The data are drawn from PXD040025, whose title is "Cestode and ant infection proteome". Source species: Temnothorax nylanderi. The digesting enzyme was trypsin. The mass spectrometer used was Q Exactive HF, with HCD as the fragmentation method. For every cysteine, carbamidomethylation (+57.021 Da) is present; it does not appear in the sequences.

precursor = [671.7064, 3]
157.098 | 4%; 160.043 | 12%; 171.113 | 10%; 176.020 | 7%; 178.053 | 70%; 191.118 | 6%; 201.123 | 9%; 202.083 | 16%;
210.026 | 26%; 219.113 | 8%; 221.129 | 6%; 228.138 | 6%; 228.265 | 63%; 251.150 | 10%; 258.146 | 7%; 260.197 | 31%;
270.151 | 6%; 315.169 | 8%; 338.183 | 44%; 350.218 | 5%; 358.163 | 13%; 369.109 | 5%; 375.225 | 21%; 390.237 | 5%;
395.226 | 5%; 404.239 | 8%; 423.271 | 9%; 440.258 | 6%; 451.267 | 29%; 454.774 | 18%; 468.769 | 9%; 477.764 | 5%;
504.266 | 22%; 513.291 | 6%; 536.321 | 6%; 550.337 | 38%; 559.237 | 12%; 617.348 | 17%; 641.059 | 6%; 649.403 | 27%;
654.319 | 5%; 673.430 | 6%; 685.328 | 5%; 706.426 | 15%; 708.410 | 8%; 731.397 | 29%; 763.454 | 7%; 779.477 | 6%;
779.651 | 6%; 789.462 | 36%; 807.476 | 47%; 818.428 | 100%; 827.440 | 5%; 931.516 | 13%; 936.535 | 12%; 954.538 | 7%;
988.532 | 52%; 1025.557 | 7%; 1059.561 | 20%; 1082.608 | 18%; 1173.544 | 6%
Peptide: LSHIVVGTFAGLSNLEDIK (99%)
Mods: none; Molecular formula: C91H149N23O28; Error: +1.6 ppm; Share of listed intensity explained: 69%; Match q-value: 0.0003; Order not fixed by the main ion series: L1-S2, I18-K19
Peaks accounted for: int VG at 157.098, int GL at 171.113, int FA-CO at 191.118, b2 at 201.123, int SN at 202.083, int FA at 219.113, int HI at 251.150, int VGT at 258.146, y2 at 260.197, int LSN at 315.169, b3 at 338.183, int HIV at 350.218, int LED at 358.163, y3 at 375.225, b8(2+) at 404.239, a4 at 423.271, b4 at 451.267, b9-H2O(2+) at 468.769, y4 at 504.266, b10(2+) at 513.291, b5 at 550.337, y5 at 617.348, b6 at 649.403, b7 at 706.426, y6 at 731.397, a8 at 779.477, b8-H2O at 789.462, b8 at 807.476, y7 at 818.428, y8 at 931.516, b9-H2O at 936.535, b9 at 954.538, y9 at 988.532, y10 at 1059.561, b11 at 1082.608